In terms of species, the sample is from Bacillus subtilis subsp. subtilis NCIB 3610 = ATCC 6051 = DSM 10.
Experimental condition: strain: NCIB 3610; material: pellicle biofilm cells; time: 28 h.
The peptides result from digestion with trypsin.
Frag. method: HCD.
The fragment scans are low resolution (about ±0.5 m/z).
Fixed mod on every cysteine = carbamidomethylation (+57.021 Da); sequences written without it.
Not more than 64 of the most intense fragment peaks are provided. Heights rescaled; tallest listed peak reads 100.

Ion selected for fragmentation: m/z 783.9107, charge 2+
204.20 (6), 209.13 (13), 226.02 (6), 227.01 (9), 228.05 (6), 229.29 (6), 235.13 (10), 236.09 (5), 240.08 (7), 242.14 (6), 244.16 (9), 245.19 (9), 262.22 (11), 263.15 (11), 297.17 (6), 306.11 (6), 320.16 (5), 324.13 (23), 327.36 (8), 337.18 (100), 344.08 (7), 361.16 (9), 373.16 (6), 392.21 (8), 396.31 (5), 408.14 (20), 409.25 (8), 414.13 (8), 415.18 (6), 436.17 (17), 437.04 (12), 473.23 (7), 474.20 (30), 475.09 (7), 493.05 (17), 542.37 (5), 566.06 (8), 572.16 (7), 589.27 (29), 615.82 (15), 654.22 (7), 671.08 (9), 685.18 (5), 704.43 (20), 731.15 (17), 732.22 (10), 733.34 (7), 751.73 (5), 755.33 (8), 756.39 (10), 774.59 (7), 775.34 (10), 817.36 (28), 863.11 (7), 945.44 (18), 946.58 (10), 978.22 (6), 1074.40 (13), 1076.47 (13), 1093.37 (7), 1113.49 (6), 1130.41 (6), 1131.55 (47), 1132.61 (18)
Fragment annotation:
| m/z | ion |
|---|---|
| 262.22 | y2 +SR |
| 361.16 | y3 +V |
| 474.20 | y4 +I |
| 589.27 | y5 +D |
| 704.43 | y6 +D |
| 817.36 | y7 +L |
| 945.44 | y8 +K |
| 473.23 | y8++ |
| 1074.40 | y9 +E |
| 1131.55 | y10 +G |
| 615.82 | y11++ +V |
| 209.13 | b2 +(pyro)-QP |
| 337.18 | b3 +Q |
| 436.17 | b4 +V |
| 493.05 | b5 +G |
| 1093.37 | b10 |
| 244.16 | y2-H2O |
| 344.08 | y3-NH3 |
| 572.16 | y5-NH3 |
| 1113.49 | y10-H2O |
| 320.16 | b3-NH3 |
| 1076.47 | b10-NH3 |
| 408.14 | a4 |
| 946.58 | y8 13C |
| 1132.61 | y10 13C |
Peptide call: (pyro)-QPQVGEKLDDIVSR
Conf.: 99%
PTMs: cyclisation to pyroglutamate on the N-terminus
Molecular formula: C67H111N19O24
Matched intensity: 60%
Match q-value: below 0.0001
Species: Bacillus subtilis
Precursor neutral mass: 1565.807 Da